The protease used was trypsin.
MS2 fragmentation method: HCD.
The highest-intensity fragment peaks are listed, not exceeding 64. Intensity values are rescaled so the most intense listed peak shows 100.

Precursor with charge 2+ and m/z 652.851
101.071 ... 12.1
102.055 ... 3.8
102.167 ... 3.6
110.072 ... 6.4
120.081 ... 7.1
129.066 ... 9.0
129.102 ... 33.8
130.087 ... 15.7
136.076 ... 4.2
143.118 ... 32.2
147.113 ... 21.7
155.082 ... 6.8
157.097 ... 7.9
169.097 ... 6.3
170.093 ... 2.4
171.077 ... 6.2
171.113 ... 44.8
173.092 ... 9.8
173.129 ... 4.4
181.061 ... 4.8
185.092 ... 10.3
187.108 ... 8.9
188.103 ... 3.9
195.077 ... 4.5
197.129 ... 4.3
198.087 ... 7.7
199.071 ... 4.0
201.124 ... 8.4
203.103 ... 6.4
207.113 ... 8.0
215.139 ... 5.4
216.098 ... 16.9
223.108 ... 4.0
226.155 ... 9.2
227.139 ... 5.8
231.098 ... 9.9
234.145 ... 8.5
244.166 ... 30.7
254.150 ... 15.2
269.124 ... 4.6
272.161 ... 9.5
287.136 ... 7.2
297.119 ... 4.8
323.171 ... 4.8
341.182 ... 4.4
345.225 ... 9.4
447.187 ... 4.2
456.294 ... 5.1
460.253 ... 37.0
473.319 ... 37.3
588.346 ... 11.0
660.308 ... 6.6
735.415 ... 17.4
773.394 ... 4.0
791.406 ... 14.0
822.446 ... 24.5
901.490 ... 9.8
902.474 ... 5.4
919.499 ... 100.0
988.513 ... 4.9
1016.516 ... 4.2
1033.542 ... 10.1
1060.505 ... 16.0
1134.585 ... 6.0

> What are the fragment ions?
147.11 is y1 +K; 473.32 is y4 +GRL; 588.35 is y5 +D; 735.42 is y6 +F; 822.45 is y7 +S; 919.50 is y8 +P; 460.25 is y8++; 1033.54 is y9 +N; 1134.59 is y10 +T; 171.11 is b2 +VA; 272.16 is b3 +T; 129.10 is y1-H2O; 130.09 is y1-NH3; 456.29 is y4-NH3; 901.49 is y8-H2O; 902.47 is y8-NH3; 1016.52 is y9-NH3; 254.15 is b3-H2O; 143.12 is a2; 244.17 is a3; 155.08 is int. AT-H2O; 157.10 is int. PS-CO; 173.09 is int. AT; 185.09 is int. PS; 188.10 is int. TN-CO; 198.09 is int. TN-H2O; 216.10 is int. TN; 269.12 is int. ATN-H2O; 287.14 is int. ATN; 447.19 is int. PSFD; 660.31 is int. PSFDGR; 120.08 is Imm-F

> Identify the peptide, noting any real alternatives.
VATNPSFDGRLK (0.99)

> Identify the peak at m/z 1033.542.
m/z 1033.542 is y9: the last 9 residues (NPSFDGRLK), charge 1+.

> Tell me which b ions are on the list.
b2 and b3.

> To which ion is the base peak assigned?
The signal at m/z 919.499 is annotated y8: the last 8 residues (PSFDGRLK), charge 1+.